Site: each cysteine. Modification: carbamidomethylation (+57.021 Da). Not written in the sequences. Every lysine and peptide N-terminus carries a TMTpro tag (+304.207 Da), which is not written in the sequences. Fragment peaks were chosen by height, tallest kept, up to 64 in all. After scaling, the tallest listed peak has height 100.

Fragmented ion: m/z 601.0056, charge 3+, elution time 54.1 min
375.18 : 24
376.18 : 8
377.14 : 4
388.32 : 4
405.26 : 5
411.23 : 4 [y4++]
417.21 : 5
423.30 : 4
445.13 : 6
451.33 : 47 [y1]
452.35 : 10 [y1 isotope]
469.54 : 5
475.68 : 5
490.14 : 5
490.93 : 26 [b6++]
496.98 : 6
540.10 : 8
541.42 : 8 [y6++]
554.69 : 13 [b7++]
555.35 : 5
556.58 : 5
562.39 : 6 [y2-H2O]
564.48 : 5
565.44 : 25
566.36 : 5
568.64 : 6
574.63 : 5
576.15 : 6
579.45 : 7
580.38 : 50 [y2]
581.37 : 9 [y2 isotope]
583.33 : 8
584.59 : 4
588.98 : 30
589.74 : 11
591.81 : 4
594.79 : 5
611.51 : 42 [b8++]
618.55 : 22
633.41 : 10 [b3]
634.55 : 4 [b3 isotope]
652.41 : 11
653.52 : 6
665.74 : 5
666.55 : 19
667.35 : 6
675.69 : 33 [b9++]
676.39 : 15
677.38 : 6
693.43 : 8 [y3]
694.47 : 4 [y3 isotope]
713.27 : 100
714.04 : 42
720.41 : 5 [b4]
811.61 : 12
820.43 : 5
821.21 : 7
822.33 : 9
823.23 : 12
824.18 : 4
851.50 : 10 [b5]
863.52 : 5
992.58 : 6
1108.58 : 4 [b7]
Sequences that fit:
#1 SQISMEQLEK, high
Mods: only the fixed ones
Elemental formula: C65[13C]14H135N15[15N]4O25S
Precursor error: +0.1 ppm
Share of listed intensity explained: 36%
Cleavages seen: 7 of 9
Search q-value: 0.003
Protein match: Carbonic anhydrase 14 (CA14, Q9ULX7)
Location: 234-243
Observed mass: 1799.995 Da

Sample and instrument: Taxonomy: Homo sapiens. Sample conditions: material: retina (macular punch inferior to fovea); mixed in multiplex: post-mortem interval 12 h and 18 h, 7 donors; fraction: high pH fraction 27% acetonitrile. The proteins had been digested by trypsin. For these measurements the instrument was Orbitrap Eclipse and fragmentation was done by CID. The fragment scans are low resolution (about ±0.5 m/z).